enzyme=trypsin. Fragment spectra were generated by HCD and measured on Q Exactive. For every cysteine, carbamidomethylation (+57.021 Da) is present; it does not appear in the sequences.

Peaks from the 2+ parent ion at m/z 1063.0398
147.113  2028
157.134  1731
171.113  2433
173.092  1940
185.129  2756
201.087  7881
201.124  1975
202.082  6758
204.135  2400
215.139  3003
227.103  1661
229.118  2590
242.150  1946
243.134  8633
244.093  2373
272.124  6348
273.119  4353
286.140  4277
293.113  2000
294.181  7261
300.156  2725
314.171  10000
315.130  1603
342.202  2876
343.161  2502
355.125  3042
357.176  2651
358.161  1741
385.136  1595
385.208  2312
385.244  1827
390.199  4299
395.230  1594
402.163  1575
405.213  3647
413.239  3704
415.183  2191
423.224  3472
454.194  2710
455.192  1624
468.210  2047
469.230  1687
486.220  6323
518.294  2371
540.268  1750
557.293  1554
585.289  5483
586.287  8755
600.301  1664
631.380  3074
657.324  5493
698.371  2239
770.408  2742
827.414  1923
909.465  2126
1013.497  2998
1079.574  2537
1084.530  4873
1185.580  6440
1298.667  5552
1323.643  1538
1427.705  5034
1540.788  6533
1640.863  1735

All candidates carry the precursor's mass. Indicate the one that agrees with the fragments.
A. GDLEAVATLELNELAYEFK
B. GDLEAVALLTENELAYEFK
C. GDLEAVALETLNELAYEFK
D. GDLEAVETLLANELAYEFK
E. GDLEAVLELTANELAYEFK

Result: E, GDLEAVLELTANELAYEFK. b and y ions matched: 12 for A, 12 for B, 12 for C, 13 for D and 18 for E.

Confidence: almost certain, 99%
Annotation:
- y1, 147.113
- internal-LA-CO, 157.134
- internal-AV, 171.113
- internal-TA, 173.092
- internal-LA, 185.129
- internal-EA, 201.087
- internal-DL-CO, 201.124
- internal-LT, 215.139
- internal-DL, 229.118
- internal-LE, 243.134
- internal-NE, 244.093
- b3, 286.140
- internal-YE, 293.113
- y2, 294.181
- internal-EAV, 300.156
- internal-LEA, 314.171
- internal-ANE, 315.130
- internal-VLE, 342.202
- internal-NEL, 357.176
- internal-DLE, 358.161
- y3-H2O, 405.213
- internal-LEAV, 413.239
- b4, 415.183
- y3, 423.224
- b5-H2O, 468.210
- b5, 486.220
- a6, 557.293
- b6, 585.289
- y4, 586.287
- y5, 657.324
- b7, 698.371
- y6, 770.408
- b8, 827.414
- y8, 1013.497
- y9, 1084.530
- y10, 1185.580
- y11, 1298.667
- y12, 1427.705
- y13, 1540.788